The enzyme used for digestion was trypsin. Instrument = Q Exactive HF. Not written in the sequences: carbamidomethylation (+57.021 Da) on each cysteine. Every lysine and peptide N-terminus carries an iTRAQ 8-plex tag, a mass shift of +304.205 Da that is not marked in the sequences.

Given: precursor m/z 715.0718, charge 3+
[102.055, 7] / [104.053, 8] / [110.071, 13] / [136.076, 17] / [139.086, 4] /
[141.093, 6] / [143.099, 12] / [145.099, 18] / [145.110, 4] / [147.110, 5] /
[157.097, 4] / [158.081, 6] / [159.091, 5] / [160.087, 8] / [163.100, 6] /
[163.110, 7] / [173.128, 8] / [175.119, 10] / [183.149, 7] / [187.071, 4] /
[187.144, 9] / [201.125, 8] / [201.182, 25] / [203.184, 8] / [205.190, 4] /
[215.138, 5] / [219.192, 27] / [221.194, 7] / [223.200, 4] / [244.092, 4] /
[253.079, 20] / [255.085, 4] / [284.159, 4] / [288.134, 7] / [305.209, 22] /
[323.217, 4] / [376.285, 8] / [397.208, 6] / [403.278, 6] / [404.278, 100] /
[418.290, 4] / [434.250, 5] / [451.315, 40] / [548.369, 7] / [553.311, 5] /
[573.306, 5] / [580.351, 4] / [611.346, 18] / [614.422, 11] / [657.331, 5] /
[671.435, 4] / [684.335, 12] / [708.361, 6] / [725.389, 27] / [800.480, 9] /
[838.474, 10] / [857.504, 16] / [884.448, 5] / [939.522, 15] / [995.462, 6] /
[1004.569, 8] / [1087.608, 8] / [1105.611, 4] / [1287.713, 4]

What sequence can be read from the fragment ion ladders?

The precursor appears at m/z 715.0718 with charge 3+; its neutral mass is 2142.194 Da.

Reading from the C-terminal end, the y series starts at water plus a proton (19.018):
y1 451.315: +432.297 = K(+304.21)
y2 611.346: +160.031 = C(+57.02)
y3 725.389: +114.043 = N
y4 838.474: +113.085 = L/I
y5 939.522: +101.048 = T
MH+ - last y ion: 1203.68 = residues left unassigned

b ladder, read from the N-terminal end, beginning with a proton (1.007):
b1 404.278: +403.271 = V with the terminal +304.21
b3 614.422: +210.144 = possibly L/I + P (order not shown)
b4 671.435: +57.013 = G
b5 800.480: +129.045 = E
b6 857.504: +57.024 = G
b7 1004.569: +147.065 = F
b8 1105.611: +101.042 = T

b 1105.611 plus y 939.522 differs from the neutral mass plus two protons by 99.08 = V

Sequence with mass gaps: V[210.144]GEGFTVTLNCK. Any L could be I.

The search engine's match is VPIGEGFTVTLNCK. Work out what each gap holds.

210.144 = PI (calculated 210.137)
Whole peptide: calculated 2142.197 Da, measured 2142.194.

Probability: 99%
Annotation:
  451.32 y1
  611.35 y2
  725.39 y3
  838.47 y4
  939.52 y5
  404.28 b1
  614.42 b3
  671.44 b4
  800.48 b5
  857.50 b6
  1004.57 b7
  1105.61 b8
  708.36 y3-17
  1087.61 b8-18
  1287.71 b10-18
  376.29 a1
  187.07 internal GE
  187.14 internal TL-28
  215.14 internal TL
  244.09 internal GEG
  397.21 internal PIGE
  102.06 imm(E)
  305.21 intact tag